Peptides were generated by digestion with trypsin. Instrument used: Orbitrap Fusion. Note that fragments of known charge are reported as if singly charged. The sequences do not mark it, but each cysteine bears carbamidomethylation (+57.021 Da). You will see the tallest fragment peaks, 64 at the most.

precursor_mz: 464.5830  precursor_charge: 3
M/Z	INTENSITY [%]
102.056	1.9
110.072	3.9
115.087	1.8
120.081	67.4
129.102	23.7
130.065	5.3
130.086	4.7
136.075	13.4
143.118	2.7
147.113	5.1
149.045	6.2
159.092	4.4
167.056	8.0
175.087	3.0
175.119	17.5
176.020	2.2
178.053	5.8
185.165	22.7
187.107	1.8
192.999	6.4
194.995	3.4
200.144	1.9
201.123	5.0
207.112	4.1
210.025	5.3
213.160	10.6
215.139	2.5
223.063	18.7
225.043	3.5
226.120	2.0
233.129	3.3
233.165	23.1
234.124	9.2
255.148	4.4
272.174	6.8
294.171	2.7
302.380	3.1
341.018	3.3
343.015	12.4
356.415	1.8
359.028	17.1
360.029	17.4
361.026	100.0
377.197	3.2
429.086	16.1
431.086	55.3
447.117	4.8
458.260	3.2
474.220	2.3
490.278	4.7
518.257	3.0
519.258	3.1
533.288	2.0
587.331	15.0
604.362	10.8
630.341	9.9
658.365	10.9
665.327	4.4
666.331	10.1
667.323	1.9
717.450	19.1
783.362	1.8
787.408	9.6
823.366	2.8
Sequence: FITDKEAPLMAR
Assignment confidence: 99%
Chemical formula: C62H102N16O18S | Explained intensity: 24% | Cleavages seen: 7 of 11 | Measured neutral mass: 1390.727 Da
Peak assignments: {"120.081": "immonium F", "233.165": "a2", "175.119": "y1", "587.331": "y5", "658.365": "y6", "787.408": "y7", "490.278": "y4", "377.197": "y3", "458.260": "y8²⁺", "294.171": "y5²⁺", "474.220": "internal TDKE", "102.056": "immonium E"}